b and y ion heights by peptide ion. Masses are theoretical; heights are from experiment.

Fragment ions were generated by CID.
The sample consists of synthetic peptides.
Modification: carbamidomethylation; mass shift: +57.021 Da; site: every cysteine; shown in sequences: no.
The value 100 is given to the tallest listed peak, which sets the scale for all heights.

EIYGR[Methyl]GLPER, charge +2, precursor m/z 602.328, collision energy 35
mz 175.119 intens 14 [y_1]
mz 243.134 intens 3 [b_2]
mz 286.164 intens 1 [y_5++]
mz 304.162 intens 5 [y_2]
mz 317.171 intens 3 [b_5++]
mz 371.222 intens 4 [y_6++]
mz 399.733 intens 8 [y_7++]
mz 401.214 intens 25 [y_3]
mz 402.224 intens 2 [b_7++]
mz 463.219 intens 12 [b_4]
mz 481.264 intens 9 [y_8++]
mz 514.298 intens 7 [y_4]
mz 515.272 intens 3 [b_9++]
mz 537.806 intens 100 [y_9++]
mz 571.320 intens 46 [y_5]
mz 633.336 intens 7 [b_5]
mz 690.357 intens 3 [b_6]
mz 741.437 intens 23 [y_6]
mz 803.441 intens 34 [b_7]
mz 900.494 intens 6 [b_8]
mz 961.521 intens 2 [y_8]
mz 1029.536 intens 72 [b_9]

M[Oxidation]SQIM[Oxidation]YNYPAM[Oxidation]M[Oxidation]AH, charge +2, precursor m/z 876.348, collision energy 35
mz 363.133 intens 8 [b_3]
mz 476.217 intens 10 [b_4]
mz 592.222 intens 3 [y_5]
mz 623.253 intens 9 [b_5]
mz 689.275 intens 100 [y_6]
mz 695.285 intens 2 [y_11++]
mz 759.315 intens 9 [y_12++]
mz 786.316 intens 15 [b_6]
mz 802.831 intens 5 [y_13++]
mz 852.338 intens 40 [y_7]
mz 900.359 intens 12 [b_7]
mz 966.381 intens 26 [y_8]
mz 1063.422 intens 41 [b_8]
mz 1129.444 intens 29 [y_9]
mz 1160.475 intens 1 [b_9]
mz 1276.479 intens 32 [y_10]
mz 1389.564 intens 11 [y_11]
mz 1525.583 intens 2 [b_12]

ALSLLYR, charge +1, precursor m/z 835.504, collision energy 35
mz 272.160 intens 29 [b_3]
mz 338.182 intens 36 [y_2]
mz 385.245 intens 100 [b_4]
mz 451.266 intens 36 [y_3]
mz 498.329 intens 71 [b_5]
mz 564.350 intens 43 [y_4]
mz 651.382 intens 43 [y_5]
mz 661.392 intens 43 [b_6]

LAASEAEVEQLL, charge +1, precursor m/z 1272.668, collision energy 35
mz 672.320 intens 3 [b_7]
mz 730.398 intens 2 [y_6]
mz 771.388 intens 10 [b_8]
mz 801.435 intens 2 [y_7]
mz 900.431 intens 9 [b_9]
mz 1017.510 intens 1 [y_9]
mz 1028.490 intens 34 [b_10]
mz 1088.547 intens 2 [y_10]
mz 1141.573 intens 100 [b_11]
mz 1159.584 intens 3 [y_11]

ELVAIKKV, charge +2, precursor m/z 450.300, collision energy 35
mz 243.134 intens 46 [b_2]
mz 244.184 intens 4 [y_4++]
mz 246.181 intens 30 [y_2]
mz 279.702 intens 6 [y_5++]
mz 329.237 intens 38 [y_6++]
mz 342.202 intens 14 [b_3]
mz 374.276 intens 58 [y_3]
mz 385.779 intens 29 [y_7++]
mz 391.760 intens 71 [b_7++]
mz 413.239 intens 11 [b_4]
mz 487.360 intens 31 [y_4]
mz 526.324 intens 11 [b_5]
mz 558.397 intens 100 [y_5]
mz 654.419 intens 3 [b_6]
mz 657.466 intens 88 [y_6]
mz 770.550 intens 2 [y_7]
mz 782.513 intens 30 [b_7]